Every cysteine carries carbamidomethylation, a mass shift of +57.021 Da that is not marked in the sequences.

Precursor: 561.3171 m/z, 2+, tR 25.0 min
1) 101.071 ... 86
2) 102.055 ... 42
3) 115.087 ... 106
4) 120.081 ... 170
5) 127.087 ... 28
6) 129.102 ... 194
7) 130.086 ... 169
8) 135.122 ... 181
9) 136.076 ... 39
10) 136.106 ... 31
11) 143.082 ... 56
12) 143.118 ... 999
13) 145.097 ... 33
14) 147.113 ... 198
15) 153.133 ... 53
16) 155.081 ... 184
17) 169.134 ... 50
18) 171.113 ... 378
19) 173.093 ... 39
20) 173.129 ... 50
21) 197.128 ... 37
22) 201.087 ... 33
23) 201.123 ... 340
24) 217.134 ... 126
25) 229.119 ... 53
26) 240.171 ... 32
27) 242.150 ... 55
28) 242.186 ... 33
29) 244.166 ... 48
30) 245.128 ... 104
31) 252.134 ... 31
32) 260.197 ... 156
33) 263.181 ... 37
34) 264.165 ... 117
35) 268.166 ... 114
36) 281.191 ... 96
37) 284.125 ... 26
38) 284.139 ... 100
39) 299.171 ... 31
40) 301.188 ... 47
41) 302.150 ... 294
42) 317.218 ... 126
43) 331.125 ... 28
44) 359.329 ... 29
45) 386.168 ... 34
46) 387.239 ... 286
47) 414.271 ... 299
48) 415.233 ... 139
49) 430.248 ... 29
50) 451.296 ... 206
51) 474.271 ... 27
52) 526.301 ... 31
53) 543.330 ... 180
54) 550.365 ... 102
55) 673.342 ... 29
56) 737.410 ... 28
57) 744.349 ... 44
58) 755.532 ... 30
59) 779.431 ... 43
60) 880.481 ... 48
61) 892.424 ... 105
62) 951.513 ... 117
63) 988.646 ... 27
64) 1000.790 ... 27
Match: GIATNDVGIQK(+6)
Assignment confidence: 0.99
Modified residues: a heavy SILAC label on K11; Chemical formula: C41[13C]6H82N14O17; Mass error: +1.1 ppm; Cleavages seen: 7 of 10; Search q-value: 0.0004; Source protein: Electron transfer flavoprotein-ubiquinone oxidoreductase, mitochondrial (Etfdh, Q921G7); Location: 212-222; Residues whose order the peaks leave open: G1-I2, N5-D6, G8-I9
Ions assigned:
1) 101.071 ... 86 = imm(Q)
2) 102.055 ... 42 = ?
3) 115.087 ... 106 = ?
4) 120.081 ... 170 = ?
5) 127.087 ... 28 = ?
6) 129.102 ... 194 = ?
7) 130.086 ... 169 = ?
8) 135.122 ... 181 = y1-H2O
9) 136.076 ... 39 = ?
10) 136.106 ... 31 = y1-NH3
11) 143.082 ... 56 = ?
12) 143.118 ... 999 = a2
13) 145.097 ... 33 = ?
14) 147.113 ... 198 = ?
15) 153.133 ... 53 = y1
16) 155.081 ... 184 = ?
17) 169.134 ... 50 = ?
18) 171.113 ... 378 = b2
19) 173.093 ... 39 = ?
20) 173.129 ... 50 = ?
21) 197.128 ... 37 = ?
22) 201.087 ... 33 = ?
23) 201.123 ... 340 = ?
24) 217.134 ... 126 = ?
25) 229.119 ... 53 = ?
26) 240.171 ... 32 = ?
27) 242.150 ... 55 = b3
28) 242.186 ... 33 = ?
29) 244.166 ... 48 = ?
30) 245.128 ... 104 = ?
31) 252.134 ... 31 = ?
32) 260.197 ... 156 = ?
33) 263.181 ... 37 = y2-H2O
34) 264.165 ... 117 = y2-NH3
35) 268.166 ... 114 = ?
36) 281.191 ... 96 = y2
37) 284.125 ... 26 = ?
38) 284.139 ... 100 = ?
39) 299.171 ... 31 = int(GIQ)
40) 301.188 ... 47 = ?
41) 302.150 ... 294 = ?
42) 317.218 ... 126 = ?
43) 331.125 ... 28 = int(TND)
44) 359.329 ... 29 = ?
45) 386.168 ... 34 = int(NDVG)
46) 387.239 ... 286 = ?
47) 414.271 ... 299 = ?
48) 415.233 ... 139 = ?
49) 430.248 ... 29 = ?
50) 451.296 ... 206 = y4
51) 474.271 ... 27 = ?
52) 526.301 ... 31 = ?
53) 543.330 ... 180 = ?
54) 550.365 ... 102 = y5
55) 673.342 ... 29 = ?
56) 737.410 ... 28 = ?
57) 744.349 ... 44 = ?
58) 755.532 ... 30 = ?
59) 779.431 ... 43 = y7
60) 880.481 ... 48 = y8
61) 892.424 ... 105 = ?
62) 951.513 ... 117 = y9
63) 988.646 ... 27 = ?
64) 1000.790 ... 27 = ?

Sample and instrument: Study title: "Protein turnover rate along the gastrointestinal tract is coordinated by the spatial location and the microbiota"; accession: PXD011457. The sample under study is from Mus musculus. The sample: treatment: germ-free. The protein sample was treated with trypsin for digestion. Note that fragmentation was by HCD.